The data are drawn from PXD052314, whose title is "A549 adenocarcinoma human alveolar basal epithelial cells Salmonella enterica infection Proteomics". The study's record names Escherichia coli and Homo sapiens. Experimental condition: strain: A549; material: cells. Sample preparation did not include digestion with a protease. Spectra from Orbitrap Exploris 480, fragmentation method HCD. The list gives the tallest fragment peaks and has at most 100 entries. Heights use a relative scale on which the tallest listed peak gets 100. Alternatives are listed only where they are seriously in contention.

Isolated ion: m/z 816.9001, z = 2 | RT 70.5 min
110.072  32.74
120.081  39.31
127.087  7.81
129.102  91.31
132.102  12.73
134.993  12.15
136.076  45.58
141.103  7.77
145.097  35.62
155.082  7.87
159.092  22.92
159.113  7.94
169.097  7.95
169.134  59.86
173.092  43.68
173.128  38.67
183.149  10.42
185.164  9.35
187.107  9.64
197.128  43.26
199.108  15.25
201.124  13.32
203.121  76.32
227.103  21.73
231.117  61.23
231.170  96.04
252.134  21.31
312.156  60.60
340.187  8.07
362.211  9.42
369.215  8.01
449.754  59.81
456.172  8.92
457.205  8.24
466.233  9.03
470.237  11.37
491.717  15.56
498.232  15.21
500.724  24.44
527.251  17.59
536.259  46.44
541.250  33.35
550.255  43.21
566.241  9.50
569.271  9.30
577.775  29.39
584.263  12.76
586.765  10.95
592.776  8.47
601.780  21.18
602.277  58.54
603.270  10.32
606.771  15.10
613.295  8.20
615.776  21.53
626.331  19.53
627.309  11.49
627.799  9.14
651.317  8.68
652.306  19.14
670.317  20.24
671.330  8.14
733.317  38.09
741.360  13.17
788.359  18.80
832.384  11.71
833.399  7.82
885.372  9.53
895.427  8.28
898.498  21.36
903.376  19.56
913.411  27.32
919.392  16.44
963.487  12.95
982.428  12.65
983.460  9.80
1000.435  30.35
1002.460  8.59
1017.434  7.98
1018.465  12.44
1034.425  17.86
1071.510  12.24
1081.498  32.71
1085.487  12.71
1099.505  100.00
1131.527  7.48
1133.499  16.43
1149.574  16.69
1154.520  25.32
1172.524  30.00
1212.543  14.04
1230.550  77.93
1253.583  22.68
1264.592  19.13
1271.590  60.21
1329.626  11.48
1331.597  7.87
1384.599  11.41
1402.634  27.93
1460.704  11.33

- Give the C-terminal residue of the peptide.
  L/I (leucine or isoleucine).

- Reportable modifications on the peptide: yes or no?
  Modifications to report: none.

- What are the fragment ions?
  132.102 y1 +L; 231.170 y2 +V; 362.211 y3 +M; 963.487 y9; 1149.574 y10 +W; 1264.592 y11 +D; 1460.704 y13 +PV; 173.092 b2 +AT; 369.215 b4 +PV; 670.317 b6 +DW; 1085.487 b10; 1172.524 b11 +S; 586.765 b11²⁺; 1271.590 b12 +V; 1402.634 b13 +M; 155.082 b2-H2O; 252.134 b3-H2O; 466.233 b5-H2O; 652.306 b6-H2O; 895.427 b8-H2O; 1154.520 b11-H2O; 1253.583 b12-H2O; 1384.599 b13-H2O; 145.097 a2; 312.156 internal PVD; 498.232 internal PVDW; 626.331 internal PVDWK; 741.360 internal PVDWKD; 159.092 imm. W

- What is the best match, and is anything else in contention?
  1. ATPVDWKDGDSVMVL, very high, 99%

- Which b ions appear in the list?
  b2, b4, b6, b10, b11, b12 and b13.

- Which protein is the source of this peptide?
  Peroxiredoxin-6 (PRDX6, P30041, Homo sapiens), residues 176 to 190.

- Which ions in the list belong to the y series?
  y1, y2, y3, y9, y10, y11 and y13.

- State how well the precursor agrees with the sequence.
  The error is -0.5 ppm, given a calculated m/z of 816.9005.